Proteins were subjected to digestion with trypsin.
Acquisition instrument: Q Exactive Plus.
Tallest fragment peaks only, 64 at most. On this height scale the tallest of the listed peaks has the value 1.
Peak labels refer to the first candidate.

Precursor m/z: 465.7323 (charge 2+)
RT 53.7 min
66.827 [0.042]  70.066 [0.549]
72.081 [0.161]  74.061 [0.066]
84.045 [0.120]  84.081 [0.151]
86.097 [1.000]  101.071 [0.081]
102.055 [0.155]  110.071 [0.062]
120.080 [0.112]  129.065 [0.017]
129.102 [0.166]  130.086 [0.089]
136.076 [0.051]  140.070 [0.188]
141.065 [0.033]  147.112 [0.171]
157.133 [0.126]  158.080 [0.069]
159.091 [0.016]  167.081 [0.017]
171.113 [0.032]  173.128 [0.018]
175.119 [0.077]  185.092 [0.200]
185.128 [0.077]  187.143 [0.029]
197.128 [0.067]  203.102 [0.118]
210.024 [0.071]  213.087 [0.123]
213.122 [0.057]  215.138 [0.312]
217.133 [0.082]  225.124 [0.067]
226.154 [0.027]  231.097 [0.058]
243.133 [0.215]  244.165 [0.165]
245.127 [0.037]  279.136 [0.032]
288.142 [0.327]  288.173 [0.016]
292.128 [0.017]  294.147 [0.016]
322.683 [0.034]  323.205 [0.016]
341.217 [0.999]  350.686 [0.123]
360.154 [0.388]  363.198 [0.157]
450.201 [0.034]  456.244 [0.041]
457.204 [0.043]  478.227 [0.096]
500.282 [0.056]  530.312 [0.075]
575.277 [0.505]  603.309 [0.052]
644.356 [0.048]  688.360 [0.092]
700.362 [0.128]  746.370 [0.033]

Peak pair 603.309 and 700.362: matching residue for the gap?
They sit 97.053 apart, and that matches proline (P) (residue mass 97.053).

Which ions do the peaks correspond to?
147.112 y1, 244.165 y2, 341.217 y3, 456.244 y4, 603.309 y5, 700.362 y6, 350.686 y6^2, 231.097 b2, 129.102 y1-H2O, 130.086 y1-NH3, 226.154 y2-H2O, 323.205 y3-H2O, 213.087 b2-H2O, 457.204 b4-H2O, 102.055 a1, 203.102 a2, 360.154 int(PFD), 70.066 Imm-P, 74.061 Imm-T, 84.045 Imm-E-H2O, 84.081 Imm-K-NH3, 120.080 Imm-F

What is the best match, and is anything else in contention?
ETPFDPPK
Assignment confidence: 0.99

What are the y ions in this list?
y1, y2, y3, y4, y5 and y6.